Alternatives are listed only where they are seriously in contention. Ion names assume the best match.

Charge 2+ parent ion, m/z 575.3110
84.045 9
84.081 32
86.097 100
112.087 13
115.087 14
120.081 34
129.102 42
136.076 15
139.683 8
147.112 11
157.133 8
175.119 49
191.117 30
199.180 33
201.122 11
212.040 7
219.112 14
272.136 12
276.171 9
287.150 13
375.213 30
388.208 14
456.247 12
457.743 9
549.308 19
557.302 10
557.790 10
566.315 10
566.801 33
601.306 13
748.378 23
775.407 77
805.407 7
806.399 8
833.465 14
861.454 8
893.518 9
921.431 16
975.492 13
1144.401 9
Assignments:
mz,ion
175.12,y1 +R
549.31,y4 +FIN
775.41,y6 +PE
388.21,y6²⁺
219.11,b2 +AF
375.21,b3 +R
601.31,b5 +PE
748.38,b6 +F
861.45,b7 +I
975.49,b8 +N
272.14,y2-NH3
457.74,y7-NH3²⁺
191.12,a2
833.47,a7
566.80,precursor-NH3²⁺
84.05,imm. E-H2O
86.10,imm. L/I
112.09,imm. R-NH3
120.08,imm. F
Putative IDs:
1. AFRPEFINR (confident, 99%)
Modified residues: none
Formula: C53H80N16O13
Theoretical neutral mass: 1148.6091 Da
Bond coverage: 6 of 8
Neutral mass: 1148.607 Da
Order taken from the database: A1-F2, P4-E5

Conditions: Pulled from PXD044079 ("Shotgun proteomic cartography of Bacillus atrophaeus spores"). The sample was obtained from Bacillus atrophaeus ATCC 9372. Experimental condition: strain: ATCC 9372; material: spores; extract: SDS-PAGE single band, trypsin digest. For digestion, trypsin was used. Run on Q Exactive HF.